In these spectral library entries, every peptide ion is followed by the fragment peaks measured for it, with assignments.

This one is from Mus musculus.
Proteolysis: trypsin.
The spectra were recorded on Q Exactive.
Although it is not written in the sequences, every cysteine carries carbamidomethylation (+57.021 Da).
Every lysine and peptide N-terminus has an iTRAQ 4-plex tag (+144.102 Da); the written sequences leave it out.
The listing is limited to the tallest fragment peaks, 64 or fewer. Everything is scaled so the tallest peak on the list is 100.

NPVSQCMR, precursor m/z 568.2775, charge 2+
110.071 10
120.081 3
133.043 4 imm C(cam)
136.076 4
144.106 4
145.108 45 tag ion
145.114 4
158.092 7 y1-NH3
163.119 7
169.134 7
175.119 30 y1
197.128 4
207.138 7
216.098 4
216.182 5
228.183 4
231.157 12 a1
244.177 4
246.155 4
259.152 29 b1
278.175 4
289.132 3 y2-NH3
291.215 34
306.159 4 y2
333.188 6
348.236 4
351.708 5
352.713 6
359.204 4
376.128 7 SQC internal
388.268 12
392.262 10
405.258 5
412.219 3 PVSQ internal
449.163 9 y3-NH3
455.275 5 b3
466.189 3 y3
472.285 3
473.284 3
521.304 4
551.296 4
589.309 4
594.248 3 y4
664.255 5 y5-NH3
681.281 24 y5
745.399 7
775.411 3
776.417 5
778.440 3
780.348 10 y6
786.393 4
853.422 5
859.388 4 y7-H2O
860.376 10 y7-NH3
877.402 100 y7
891.440 8
892.492 6
974.416 8
990.495 17
991.443 63
991.545 4
1002.411 5
1003.418 5
1004.417 6
Probability: 99%

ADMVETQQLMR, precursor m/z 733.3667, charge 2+
101.071 6 imm Q
110.071 12
138.055 8
145.108 28 tag ion
145.114 7
158.092 11 y1-NH3
159.092 10
175.119 56 y1
188.151 15 a1
206.054 13
216.145 16 b1
230.113 5 TQ internal
232.141 6
234.048 33
259.188 7
263.075 13
289.133 9 y2-NH3
289.161 14
291.070 44
291.215 24
306.159 10 y2
329.230 8
331.173 100 b2
335.149 19
356.160 7
358.172 10 TQQ internal
392.117 19
404.299 7
419.242 9 y3
420.112 34
434.219 19 a3
442.314 13
462.214 53 b3
471.124 7
489.134 46
493.308 6
507.144 23
525.351 6
533.290 12 a4
546.263 8
561.283 32 b4
602.218 6
643.280 9
660.307 19
675.360 11 y5
690.325 24 b5
724.361 5 parent-H2O^2+
773.362 7 b6-H2O
776.408 41 y6
791.374 8 b6
846.384 34
887.437 6 y7-H2O
905.451 52 y7
919.429 7 b7
959.467 14
1004.519 44 y8
1046.500 19
1135.559 51 y9
1192.533 6
1250.586 34 y10
1303.618 5
1304.609 5
1320.637 14
1321.625 76
Probability: 99%

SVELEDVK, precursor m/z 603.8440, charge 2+
104.053 7
110.071 26
136.076 14
144.106 6
145.108 45 tag ion
158.092 8
175.119 48
204.146 11 a1
207.138 11
215.139 6
228.182 6
232.141 34 b1
244.178 6
246.156 5
271.176 10
273.168 9
278.174 9
281.124 8
288.202 6
291.215 94 y1
291.677 9
294.170 6
299.135 17
303.215 8 a2
305.675 18
316.149 6
331.209 14 b2
348.237 6
358.160 6 LED internal
359.240 5
371.696 5
378.247 6
390.283 100 y2
404.299 29
412.219 5
432.259 7 a3
457.289 5
458.273 8
460.252 46 b3
473.284 18
501.352 7
505.310 20 y3
518.251 13
532.239 17
560.315 7
573.337 12 b4
582.348 9
586.331 10
587.314 9
597.311 17
610.344 16
615.303 7
616.347 6 y4-H2O
634.354 17 y4
702.377 9 b5
728.389 7
735.415 9
747.437 17 y5
817.407 26 b6
876.480 11 y6
975.547 12 y7
1061.521 13
1062.588 33
1063.556 16
Probability: 99%

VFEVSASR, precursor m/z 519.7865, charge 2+
110.071 9
112.087 5 imm R-NH3
120.081 11 imm F
136.076 10
145.108 48 tag ion
149.045 9
158.093 16 y1-NH3
163.118 5
175.119 53 y1
188.151 6
201.123 8
202.131 5
207.113 5
216.146 4
216.182 10 a1
228.182 5
232.141 11
244.177 12 b1
245.124 7 y2-NH3
258.194 4
277.118 7
281.051 21
291.215 89
299.062 14
301.199 26
304.161 30
322.691 10
331.174 11
344.976 6
345.226 7
376.187 6 FEV internal
386.288 9
391.177 6
392.194 5
403.194 4 y4-NH3
404.299 100
406.244 7
414.283 6
418.241 6
420.220 9 y4
458.311 7
501.317 7
514.802 4
517.238 12
547.285 5
579.325 12
602.328 4
619.356 4 b4
630.321 8 y6-H2O
644.376 6
648.331 13 y6
672.371 5
688.380 4 b5-H2O
699.342 5
708.366 20
736.399 4
757.460 5
772.396 8
795.400 56 y7
808.421 5
823.396 13
876.460 5
893.512 6
894.464 58
Probability: 98%

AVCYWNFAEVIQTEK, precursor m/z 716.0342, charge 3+
110.071 20
120.081 85 imm F
130.065 16
136.076 17 imm Y
145.108 17 tag ion
159.092 41 imm W
175.119 18
185.165 7
187.087 8
201.087 14 AE internal
201.123 8
216.146 10 b1
219.113 8 FA internal
228.182 8
234.124 8 NF-CO internal
242.150 8 IQ internal
260.137 7
262.119 9 NF internal
284.103 9
291.215 100 y1
301.129 8 WN internal
315.215 21 b2
316.180 12 y4-H2O^2+
384.236 21
388.268 24
398.700 13
402.246 22 y2-H2O
412.698 17
420.258 50 y2
433.755 7
447.252 10 a3
469.720 9
472.325 11
475.246 47 b3
503.294 8 y3-H2O
521.306 67 y3
543.253 37
544.321 7
547.300 29
568.330 11
610.315 20 a4
614.327 9
631.354 21 y4-H2O
632.338 43 y4-NH3
638.310 78 b4
649.365 32 y4
658.409 8
702.432 9
728.444 7
729.447 12
744.440 7 y5-H2O
762.449 40 y5
780.399 8
796.394 15 a5
809.374 9
824.389 29 b5
861.518 13 y6
910.437 7 a6
938.432 87 b6
990.559 12 y7
1061.598 8 y8
1085.501 21 b7
1156.536 11 b8
1285.598 20
Probability: 99%